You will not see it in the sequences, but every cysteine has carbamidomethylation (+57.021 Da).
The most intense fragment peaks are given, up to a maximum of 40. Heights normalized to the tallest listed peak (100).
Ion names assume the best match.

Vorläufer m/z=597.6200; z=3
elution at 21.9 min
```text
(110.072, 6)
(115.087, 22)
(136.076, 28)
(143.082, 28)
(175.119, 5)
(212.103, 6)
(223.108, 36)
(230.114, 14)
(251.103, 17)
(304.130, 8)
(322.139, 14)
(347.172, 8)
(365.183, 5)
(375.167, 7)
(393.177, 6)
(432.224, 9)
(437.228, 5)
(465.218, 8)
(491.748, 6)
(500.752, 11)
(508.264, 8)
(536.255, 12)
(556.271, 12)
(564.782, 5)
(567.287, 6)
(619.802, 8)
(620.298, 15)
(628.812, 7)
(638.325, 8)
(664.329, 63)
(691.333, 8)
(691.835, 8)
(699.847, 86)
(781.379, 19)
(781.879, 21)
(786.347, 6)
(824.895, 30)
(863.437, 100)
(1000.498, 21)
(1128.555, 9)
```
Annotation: 175.12 y1 +R, 567.29 y5, 638.33 y6 +A, 863.44 y8 +PQ, 432.22 y8 2+, 1000.50 y9 +H, 500.75 y9 2+, 1128.56 y10 +Q, 564.78 y10 2+, 628.81 y11 2+ +Q, 664.33 y12 2+ +A, 699.85 y13 2+ +A, 781.38 y14 2+ +Y, 824.90 y15 2+ +S, 143.08 b2 +AA, 230.11 b3 +S, 393.18 b4 +Y, 491.75 y9-H2O 2+, 556.27 y10-NH3 2+, 619.80 y11-H2O 2+, 620.30 y11-NH3 2+, 691.33 y13-NH3 2+, 212.10 b3-H2O, 375.17 b4-H2O, 115.09 a2, 365.18 a4, 223.11 SY-CO internal, 251.10 SY internal, 304.13 ASY-H2O internal, 322.14 ASY internal, 465.22 AQQH internal, 110.07 imm H, 136.08 imm Y, 691.84 y13-NH3 2+ M+1, 781.88 y14 2+ M+1
Suggested sequence: AASYAAQQHPQAAASYR (prob. 0.90)
PTMs: none; Chemical formula: C77H115N25O25; Monoisotopic mass: 1789.8496 Da; Error: -6.4 ppm; Share of listed intensity explained: 95%; Backbone bonds with an ion: 11 of 16; Source protein: RNA-binding protein 14 (RBM14, Q96PK6); Residues: 525-541; Observed mass: 1789.838 Da

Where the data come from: Organism(s): Homo sapiens. How were the ions fragmented? By HCD.